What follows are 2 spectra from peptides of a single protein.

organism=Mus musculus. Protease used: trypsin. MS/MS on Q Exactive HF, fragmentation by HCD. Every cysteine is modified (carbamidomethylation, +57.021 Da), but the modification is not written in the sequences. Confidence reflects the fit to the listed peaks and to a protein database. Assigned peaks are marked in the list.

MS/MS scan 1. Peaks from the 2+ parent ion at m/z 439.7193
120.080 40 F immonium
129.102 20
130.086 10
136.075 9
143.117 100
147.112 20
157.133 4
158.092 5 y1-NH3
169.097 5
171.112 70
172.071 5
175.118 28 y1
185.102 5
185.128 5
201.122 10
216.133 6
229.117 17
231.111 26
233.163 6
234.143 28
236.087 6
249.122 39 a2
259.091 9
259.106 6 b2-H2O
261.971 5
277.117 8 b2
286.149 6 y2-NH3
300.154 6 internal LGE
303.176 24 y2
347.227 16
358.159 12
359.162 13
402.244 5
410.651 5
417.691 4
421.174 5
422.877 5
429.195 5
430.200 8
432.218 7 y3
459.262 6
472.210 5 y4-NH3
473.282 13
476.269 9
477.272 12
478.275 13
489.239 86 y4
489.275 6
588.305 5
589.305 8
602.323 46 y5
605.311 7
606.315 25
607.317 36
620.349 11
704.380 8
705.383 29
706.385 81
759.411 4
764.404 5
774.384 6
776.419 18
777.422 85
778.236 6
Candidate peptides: {"EFLGEQR": "98%"}

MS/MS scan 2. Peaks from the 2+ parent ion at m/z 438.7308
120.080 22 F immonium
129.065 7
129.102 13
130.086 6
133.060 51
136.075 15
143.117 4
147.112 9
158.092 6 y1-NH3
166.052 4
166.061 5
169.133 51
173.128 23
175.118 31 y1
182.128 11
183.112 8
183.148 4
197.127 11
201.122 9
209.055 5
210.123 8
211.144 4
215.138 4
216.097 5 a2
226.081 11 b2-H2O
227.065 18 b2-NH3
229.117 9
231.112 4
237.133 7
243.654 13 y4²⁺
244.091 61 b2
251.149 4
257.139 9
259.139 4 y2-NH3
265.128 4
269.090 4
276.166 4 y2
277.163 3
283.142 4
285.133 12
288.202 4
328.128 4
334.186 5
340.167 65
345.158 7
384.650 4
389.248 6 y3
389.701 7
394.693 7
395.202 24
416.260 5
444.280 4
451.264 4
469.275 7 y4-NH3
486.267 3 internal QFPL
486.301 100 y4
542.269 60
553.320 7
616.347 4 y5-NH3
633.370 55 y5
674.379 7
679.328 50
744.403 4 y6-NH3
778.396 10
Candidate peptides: {"DQFPLTR": "99%"}

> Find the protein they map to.
Striated muscle-specific serine/threonine-protein kinase (Speg, Q62407).